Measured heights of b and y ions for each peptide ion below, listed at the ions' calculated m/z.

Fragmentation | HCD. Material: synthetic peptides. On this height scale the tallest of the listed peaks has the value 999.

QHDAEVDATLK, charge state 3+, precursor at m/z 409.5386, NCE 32
<pre>
147.1128:802 (y1),
191.0795:16 (b3++),
226.5981:14 (b4++),
260.1969:493 (y2),
266.1248:157 (b2),
291.1194:22 (b5++),
323.6921:15 (y6++),
361.2445:330 (y3),
381.1517:178 (b3),
432.2816:427 (y4),
452.1888:244 (b4),
547.3086:999 (y5),
581.2314:492 (b5),
646.3770:213 (y6),
680.2998:39 (b6),
775.4196:11 (y7)
</pre>

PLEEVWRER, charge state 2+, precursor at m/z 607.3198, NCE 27
<pre>
175.1190:999 (y1),
211.1441:426 (b2),
304.1616:127 (y2),
340.1867:256 (b3),
373.2088:260 (y5++),
437.7301:836 (y6++),
460.2627:79 (y3),
469.2293:277 (b4),
502.2514:304 (y7++),
558.7935:252 (y8++),
568.2977:185 (b5),
646.3420:233 (y4),
745.4104:194 (y5),
874.4530:94 (y6),
910.4781:130 (b7),
1003.4955:153 (y7),
1039.5208:729 (b8),
1116.5796:57 (y8)
</pre>

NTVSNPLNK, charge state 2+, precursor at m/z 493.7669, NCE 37
<pre>
147.1128:164 (y1),
216.0979:410 (b2),
261.1557:584 (y2),
315.1663:53 (b3),
374.2398:71 (y3),
402.1983:9 (b4),
471.2926:999 (y4),
585.3355:149 (y5),
672.3675:633 (y6),
771.4359:346 (y7),
872.4836:21 (y8)
</pre>

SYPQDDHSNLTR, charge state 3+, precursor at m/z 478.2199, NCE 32
<pre>
175.1190:307 (y1),
251.1026:99 (b2),
364.1959:38 (y6++),
389.2507:74 (y3),
479.2229:178 (y8++),
503.2936:134 (y4),
543.2521:228 (y9++),
590.3256:276 (y5),
591.7785:999 (y10++),
727.3846:303 (y6),
842.4115:135 (y7),
957.4385:365 (y8),
1085.4971:104 (y9)
</pre>

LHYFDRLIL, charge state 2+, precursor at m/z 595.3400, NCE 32
<pre>
132.1019:13 (y1),
245.1860:6 (y2),
251.1503:475 (b2),
414.2136:94 (b3),
416.7086:66 (b6++),
473.2507:106 (b7++),
514.3712:63 (y4),
529.7927:37 (b8++),
538.7980:322 (y8++),
629.3981:46 (y5),
676.3090:4 (b5),
776.4665:300 (y6),
832.4100:20 (b6),
939.5298:999 (y7),
945.4941:26 (b7),
1058.5781:8 (b8),
1076.5887:28 (y8)
</pre>

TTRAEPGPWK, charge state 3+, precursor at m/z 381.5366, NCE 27
<pre>
147.1128:360 (y1),
203.1026:103 (b2),
215.6241:211 (b4++),
215.6261:211 (y3++),
280.1454:380 (b5++),
292.6632:999 (y5++),
328.6718:158 (b6++),
333.1921:242 (y2),
357.1825:243 (b7++),
357.1845:243 (y6++),
359.2037:153 (b3),
430.2408:926 (b4),
430.2449:926 (y3),
470.7536:195 (y8++),
487.2664:736 (y4),
521.2775:523 (y9++),
559.2834:976 (b5),
584.3191:899 (y5)
</pre>

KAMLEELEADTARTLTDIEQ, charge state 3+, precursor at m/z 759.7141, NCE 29
<pre>
147.0764:999 (y1),
276.1190:90 (y2),
444.2639:22 (b4),
573.3065:56 (b5),
729.8665:28 (b13++),
780.3903:33 (b14++),
815.4332:43 (b7),
836.9324:93 (b15++),
887.4562:68 (b16++),
944.4758:113 (b8),
944.9697:529 (b17++),
1001.5117:249 (b18++),
1015.5129:37 (b9),
1066.0330:464 (b19++)
</pre>

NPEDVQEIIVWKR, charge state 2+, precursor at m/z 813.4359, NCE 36
<pre>
175.1190:523 (y1),
212.1030:233 (b2),
303.2139:83 (y2),
341.1456:114 (b3),
456.1725:462 (b4),
489.2932:408 (y3),
555.2409:106 (b5),
588.3616:275 (y4),
701.4457:482 (y5),
756.4145:114 (y12++),
814.5298:385 (y6),
943.5724:515 (y7),
1071.6310:999 (y8),
1170.6993:384 (y9),
1285.7263:627 (y10),
1414.7689:186 (y11)
</pre>

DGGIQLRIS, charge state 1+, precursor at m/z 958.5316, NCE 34
<pre>
173.0557:8 (b2),
219.1339:11 (y2),
230.0771:98 (b3),
343.1612:171 (b4),
375.2350:37 (y3),
471.2198:124 (b5),
488.3191:43 (y4),
584.3038:68 (b6),
616.3777:16 (y5),
729.4617:10 (y6),
740.4050:261 (b7),
786.4832:15 (y7),
843.5047:999 (y8),
853.4890:91 (b8)
</pre>

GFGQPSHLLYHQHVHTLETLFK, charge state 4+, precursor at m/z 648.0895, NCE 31
<pre>
147.1128:408 (y1),
205.0972:504 (b2),
262.1186:94 (b3),
294.1812:243 (y2),
390.1772:72 (b4),
672.6987:205 (y16+++),
701.7094:69 (y17+++),
734.0602:999 (y18+++),
745.3992:72 (y12++),
795.7536:329 (y20+++),
826.9308:275 (y13++),
851.4873:69 (y7),
883.4728:310 (y14++),
940.0149:232 (y15++),
988.5462:198 (y8),
1087.6146:71 (y9),
1100.5867:324 (y18++)
</pre>

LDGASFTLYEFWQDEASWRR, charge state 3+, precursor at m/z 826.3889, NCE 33
<pre>
175.1190:189 (y1),
229.1183:453 (b2),
286.1397:575 (b3),
357.1768:85 (b4),
675.3685:51 (y5),
690.8258:219 (y10++),
755.3471:116 (y11++),
804.4111:296 (y6),
805.4091:87 (b8),
836.8788:510 (y12++),
893.4208:368 (y13++),
943.9446:668 (y14++),
1017.4789:602 (y15++),
1047.4966:54 (y8),
1060.9949:999 (y16++),
1096.5134:152 (y17++),
1097.5150:84 (b10),
1125.0242:704 (y18++),
1182.5376:489 (y19++)
</pre>

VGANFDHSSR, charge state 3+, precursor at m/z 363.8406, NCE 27
<pre>
157.0972:112 (b2),
175.1190:65 (y1),
228.1343:8 (b3),
243.6246:127 (y4++),
262.1510:74 (y2),
301.1381:54 (y5++),
342.1772:3 (b4),
349.1830:255 (y3),
371.1694:3 (b7++),
374.6723:213 (y6++),
431.6937:447 (y7++),
458.2014:30 (b9++),
467.2123:247 (y8++),
486.2419:525 (y4),
495.7230:999 (y9++),
601.2689:469 (y5),
748.3373:285 (y6),
862.3802:129 (y7)
</pre>

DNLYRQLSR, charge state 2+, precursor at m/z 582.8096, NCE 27
<pre>
175.1190:111 (y1),
230.0771:75 (b2),
262.1510:17 (y2),
330.2010:6 (y5++),
343.1612:36 (b3),
375.2350:16 (y3),
411.7327:6 (y6++),
468.2747:19 (y7++),
503.2936:41 (y4),
525.2961:999 (y8++),
662.3256:14 (b5),
790.3842:8 (b6),
903.4683:24 (b7),
990.5003:46 (b8)
</pre>